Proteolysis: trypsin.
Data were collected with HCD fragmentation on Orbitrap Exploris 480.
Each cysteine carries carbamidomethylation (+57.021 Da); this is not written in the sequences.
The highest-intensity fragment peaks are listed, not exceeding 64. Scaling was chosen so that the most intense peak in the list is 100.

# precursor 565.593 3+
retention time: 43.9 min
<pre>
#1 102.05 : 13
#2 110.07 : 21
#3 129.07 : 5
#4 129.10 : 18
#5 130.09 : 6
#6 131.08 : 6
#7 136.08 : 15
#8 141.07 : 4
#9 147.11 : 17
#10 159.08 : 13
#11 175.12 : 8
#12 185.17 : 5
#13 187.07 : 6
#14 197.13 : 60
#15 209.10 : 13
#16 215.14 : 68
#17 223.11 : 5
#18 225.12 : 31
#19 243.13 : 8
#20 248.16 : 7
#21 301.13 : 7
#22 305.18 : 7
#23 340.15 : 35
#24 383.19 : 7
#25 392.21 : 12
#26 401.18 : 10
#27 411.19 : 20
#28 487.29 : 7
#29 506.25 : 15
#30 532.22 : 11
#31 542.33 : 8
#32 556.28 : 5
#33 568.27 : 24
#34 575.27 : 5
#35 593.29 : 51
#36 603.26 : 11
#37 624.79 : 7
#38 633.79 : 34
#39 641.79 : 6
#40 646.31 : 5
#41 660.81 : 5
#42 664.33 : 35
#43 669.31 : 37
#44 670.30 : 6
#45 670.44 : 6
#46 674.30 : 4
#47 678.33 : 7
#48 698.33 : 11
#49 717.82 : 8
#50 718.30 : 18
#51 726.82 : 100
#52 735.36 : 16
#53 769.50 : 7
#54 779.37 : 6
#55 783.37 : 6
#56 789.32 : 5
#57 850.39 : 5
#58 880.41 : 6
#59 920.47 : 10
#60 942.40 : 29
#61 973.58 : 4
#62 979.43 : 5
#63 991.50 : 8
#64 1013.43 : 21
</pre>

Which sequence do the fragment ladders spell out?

The precursor has m/z 565.593 and charge 3+, which gives a neutral mass of 1693.757 Da.

Reading from the C-terminal end, the y series starts at water plus a proton (19.018):
y1 147.11: +128.09 = K
y2 248.16: +101.05 = T
y3 305.18: +57.02 = G
y4 392.21: +87.03 = S
y5 506.25: +114.04 = N
y6 593.29: +87.04 = S
y7 664.33: +71.04 = A
y8 735.36: +71.03 = A
y9 850.39: +115.03 = D
y10 979.43: +129.04 = E
Step from the last y ion to MH+: 715.33 = an unread stretch

So far the sequence reads (715.33 Da)EDAASNSGTK, with masses in place of the unread parts.

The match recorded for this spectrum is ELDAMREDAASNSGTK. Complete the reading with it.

715.33 Da is ELDAMR, whose residues add up to 715.332.
Its calculated mass is 1693.758 Da, and the precursor gives 1693.757.

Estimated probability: 0.99
Assignments:
  147.11 y1 +K
  248.16 y2 +T
  305.18 y3 +G
  392.21 y4 +S
  506.25 y5 +N
  593.29 y6 +S
  664.33 y7 +A
  735.36 y8 +A
  850.39 y9 +D
  979.43 y10 +E
  568.27 y11++ +R
  633.79 y12++ +M
  669.31 y13++ +A
  726.82 y14++ +D
  783.37 y15++ +L
  243.13 b2 +EL
  129.10 y1-H2O
  130.09 y1-NH3
  575.27 y6-H2O
  646.31 y7-H2O
  624.79 y12-H2O++
  717.82 y14-H2O++
  718.30 y14-NH3++
  225.12 b2-H2O
  340.15 b3-H2O
  411.19 b4-H2O
  698.33 b6-H2O
  942.40 b8-H2O
  1013.43 b9-H2O
  102.05 a1
  215.14 a2
  131.08 internal AS-CO
  141.07 internal AS-H2O
  159.08 internal AS
  187.07 internal DA
  401.18 internal RED
  532.22 internal MRED